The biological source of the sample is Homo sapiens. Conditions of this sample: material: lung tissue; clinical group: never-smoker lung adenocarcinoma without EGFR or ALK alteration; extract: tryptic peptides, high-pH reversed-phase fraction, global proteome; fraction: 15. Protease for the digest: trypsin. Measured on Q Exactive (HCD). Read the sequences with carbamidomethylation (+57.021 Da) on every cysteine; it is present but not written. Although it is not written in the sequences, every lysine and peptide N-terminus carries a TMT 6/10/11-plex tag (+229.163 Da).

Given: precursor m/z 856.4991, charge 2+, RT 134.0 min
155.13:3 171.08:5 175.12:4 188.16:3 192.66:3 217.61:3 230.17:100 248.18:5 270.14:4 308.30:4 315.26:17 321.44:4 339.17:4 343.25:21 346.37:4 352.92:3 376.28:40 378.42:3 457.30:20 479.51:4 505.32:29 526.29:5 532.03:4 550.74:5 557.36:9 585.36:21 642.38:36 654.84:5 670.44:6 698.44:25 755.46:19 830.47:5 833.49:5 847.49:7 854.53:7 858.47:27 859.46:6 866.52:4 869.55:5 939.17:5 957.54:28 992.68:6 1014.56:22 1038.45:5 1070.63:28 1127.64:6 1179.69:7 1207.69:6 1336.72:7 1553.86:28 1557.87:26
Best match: LNQLCVLHEK
Confidence: high, 99%
Elemental formula: C70[13C]8H132N18[15N]2O20S
Share of listed intensity explained: 74%
Protein: Albumin (ALB, P02768)
Location: 481-490
Species: Homo sapiens
Termini: one end was not made by the enzyme
Residues the ladder does not order: none
Ions assigned:
376.28,y(1)
505.32,y(2)
642.38,y(3)
755.46,y(4)
854.53,y(5)
1014.56,y(6)
1127.64,y(7)
343.25,b(1)
457.30,b(2)
585.36,b(3)
698.44,b(4)
858.47,b(5)
957.54,b(6)
1070.63,b(7)
1207.69,b(8)
1336.72,b(9)
315.26,a(1)
557.36,a(3)
670.44,a(4)
1179.69,a(8)
847.49,prec-H2O²⁺
230.17,whole tag